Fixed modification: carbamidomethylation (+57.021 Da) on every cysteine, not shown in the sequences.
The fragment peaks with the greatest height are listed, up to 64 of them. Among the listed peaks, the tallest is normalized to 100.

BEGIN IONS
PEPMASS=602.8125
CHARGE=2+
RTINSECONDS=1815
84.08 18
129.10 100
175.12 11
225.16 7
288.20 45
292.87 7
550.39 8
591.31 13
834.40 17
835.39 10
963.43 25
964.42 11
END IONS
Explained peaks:
175.12: y(1)
288.20: y(2)
591.31: y(5)
834.40: y(8)
963.43: y(9)
225.16: b(2)-NH3
84.08: Imm-K-NH3
Assignment: LKEAGDTSDLR, probability 0.98
Calculated mass: 1203.6095 Da | Precursor mass error: +0.8 ppm | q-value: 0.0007 | Taxon: Streptococcus pneumoniae | Measured neutral mass: 1203.610 Da | Order not fixed by the main ion series: L1-K2, A4-D6, T7-D9

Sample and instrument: The sample under study is from Streptococcus pneumoniae TIGR4. Sample details: strain: TIGR4; material: purified 70S ribosome; extract: in-gel trypsin digest, three gel slices. Proteins were subjected to digestion with trypsin. Measurements were performed with Q Exactive HF as the instrument.